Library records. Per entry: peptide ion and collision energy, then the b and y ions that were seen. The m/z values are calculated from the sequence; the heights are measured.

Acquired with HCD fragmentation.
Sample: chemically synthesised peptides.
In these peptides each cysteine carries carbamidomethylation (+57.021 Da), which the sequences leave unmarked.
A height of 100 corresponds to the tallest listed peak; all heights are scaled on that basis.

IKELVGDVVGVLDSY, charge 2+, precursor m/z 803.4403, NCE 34
182.081 85 y1
242.186 14 b2
269.113 100 y2
371.229 14 b3
378.219 2 b7(2+)
384.140 12 y3
484.313 7 b4
497.224 9 y4
505.798 4 b10(2+)
583.381 18 b5
596.293 2 y5
640.403 11 b6
653.314 3 y6
669.387 2 b13(2+)
752.383 4 y7
755.430 14 b7
854.498 19 b8
953.567 14 b9
1010.588 30 b10
1109.656 25 b11
1222.741 5 b12
1337.767 5 b13

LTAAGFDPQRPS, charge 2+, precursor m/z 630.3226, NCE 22
203.103 67 y2
215.139 42 b2
286.176 20 b3
357.213 42 b4
359.204 15 y3
414.235 14 b5
452.220 4 y8(2+)
487.262 3 y4
487.738 10 y9(2+)
523.257 49 y10(2+)
529.275 27 b10(2+)
561.303 15 b6
573.781 17 y11(2+)
577.801 3 b11(2+)
584.315 100 y5
676.330 28 b7
699.342 49 y6
846.410 26 y7
901.441 3 b9
903.432 72 y8
974.469 32 y9
1045.506 35 y10
1057.542 29 b10
1146.554 4 y11

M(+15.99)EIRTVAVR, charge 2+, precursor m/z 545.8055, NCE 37
175.119 47 y1
274.187 3 y2
277.085 3 b2
345.224 7 y3
351.224 2 y6(2+)
390.169 2 b3
407.767 100 y7(2+)
444.293 8 y4
472.288 9 y8(2+)
545.341 25 y5
746.387 1 b6
817.424 6 b7
916.492 2 b8

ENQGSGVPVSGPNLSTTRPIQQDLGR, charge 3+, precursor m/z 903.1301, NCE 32
175.119 2 y1
244.093 2 b2
345.224 15 y3
372.151 1 b3
573.226 1 b6
672.295 2 b7
686.371 1 y12(2+)
848.460 2 y15(2+)
876.971 5 y16(2+)
920.487 11 y17(2+)
926.505 3 y8
970.021 2 y18(2+)
1018.548 100 y19(2+)
1068.082 3 y20(2+)
1096.593 7 y21(2+)
1140.109 4 y22(2+)
1168.620 7 y23(2+)

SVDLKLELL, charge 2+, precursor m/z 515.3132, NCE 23
132.102 21 y1
187.108 40 b2
245.186 10 y2
302.135 10 b3
393.224 2 b7(2+)
415.219 2 b4
449.766 3 b8(2+)
615.408 9 y5
728.492 10 y6
785.440 24 b7
843.519 100 y7
898.524 34 b8